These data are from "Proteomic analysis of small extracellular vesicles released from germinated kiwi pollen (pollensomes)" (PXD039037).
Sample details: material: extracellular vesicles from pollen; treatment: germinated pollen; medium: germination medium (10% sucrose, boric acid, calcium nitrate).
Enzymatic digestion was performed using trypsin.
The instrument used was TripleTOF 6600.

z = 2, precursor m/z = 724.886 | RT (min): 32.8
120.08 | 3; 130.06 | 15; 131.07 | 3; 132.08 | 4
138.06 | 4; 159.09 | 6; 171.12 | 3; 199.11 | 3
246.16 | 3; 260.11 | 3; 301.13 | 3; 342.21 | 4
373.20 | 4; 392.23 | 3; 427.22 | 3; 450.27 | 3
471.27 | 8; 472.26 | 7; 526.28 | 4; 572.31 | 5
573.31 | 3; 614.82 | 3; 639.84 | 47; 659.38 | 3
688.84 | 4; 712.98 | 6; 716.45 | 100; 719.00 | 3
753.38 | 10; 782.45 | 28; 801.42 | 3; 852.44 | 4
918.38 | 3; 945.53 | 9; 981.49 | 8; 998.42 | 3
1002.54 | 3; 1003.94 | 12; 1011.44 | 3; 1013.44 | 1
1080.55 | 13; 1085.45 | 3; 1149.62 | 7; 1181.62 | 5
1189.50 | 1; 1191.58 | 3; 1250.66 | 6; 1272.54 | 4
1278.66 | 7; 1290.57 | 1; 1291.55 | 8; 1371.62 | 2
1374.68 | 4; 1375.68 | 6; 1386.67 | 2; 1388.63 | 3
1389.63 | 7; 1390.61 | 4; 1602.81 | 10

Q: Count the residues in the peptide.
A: It has 13 residues.

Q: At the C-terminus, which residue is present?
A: Lysine, K.

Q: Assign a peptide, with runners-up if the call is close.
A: GIPTVEVDLYTNK [99%]

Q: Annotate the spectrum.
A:
639.84 → y11 2+
1080.55 → y9
753.38 → y6
981.49 → y8
1278.66 → y11
1181.62 → y10
852.44 → y7
427.22 → int PTVE
171.12 → b2
450.27 → b5-H2O

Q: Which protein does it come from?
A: phosphopyruvate hydratase (CEY00_Acc16476, A0A2R6QJ67), residues 60 to 72.